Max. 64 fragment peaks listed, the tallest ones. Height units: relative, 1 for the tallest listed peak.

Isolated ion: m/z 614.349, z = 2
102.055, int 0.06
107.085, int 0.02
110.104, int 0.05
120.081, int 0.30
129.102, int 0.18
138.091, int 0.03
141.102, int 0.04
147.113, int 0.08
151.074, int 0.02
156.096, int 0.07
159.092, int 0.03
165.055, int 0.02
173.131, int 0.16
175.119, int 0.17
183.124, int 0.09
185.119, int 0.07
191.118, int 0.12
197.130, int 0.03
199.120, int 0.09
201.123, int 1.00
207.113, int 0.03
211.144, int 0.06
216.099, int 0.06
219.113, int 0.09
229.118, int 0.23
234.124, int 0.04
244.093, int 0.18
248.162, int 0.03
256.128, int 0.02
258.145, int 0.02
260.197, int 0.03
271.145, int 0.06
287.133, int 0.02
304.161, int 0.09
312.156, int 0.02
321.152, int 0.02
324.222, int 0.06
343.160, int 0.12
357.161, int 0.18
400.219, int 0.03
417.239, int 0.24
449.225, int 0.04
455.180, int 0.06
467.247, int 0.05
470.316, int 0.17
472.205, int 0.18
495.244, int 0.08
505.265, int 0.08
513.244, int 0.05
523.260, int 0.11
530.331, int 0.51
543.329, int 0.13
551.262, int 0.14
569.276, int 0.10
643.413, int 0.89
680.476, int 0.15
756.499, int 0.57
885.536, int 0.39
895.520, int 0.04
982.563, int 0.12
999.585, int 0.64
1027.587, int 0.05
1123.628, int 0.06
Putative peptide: DLNELLLLER - firm
Modified residues: none
Calculated monoisotopic mass: 1226.6871 Da
Matched intensity: 63%
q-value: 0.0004
Marked peaks: 201.12 a2, 643.41 y5, 999.59 y8, 756.50 y6, 530.33 y4, 885.54 y7, 417.24 y3, 229.12 b2, 244.09 int. NE, 472.21 b4, 175.12 y1, 982.56 y8-NH3, 343.16 b3, 304.16 y2, 216.10 int. NE-CO, 455.18 b4-NH3, 102.06 immonium E, 400.22 y3-NH3, 287.13 y2-NH3

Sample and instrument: The protein sample was treated with trypsin for digestion.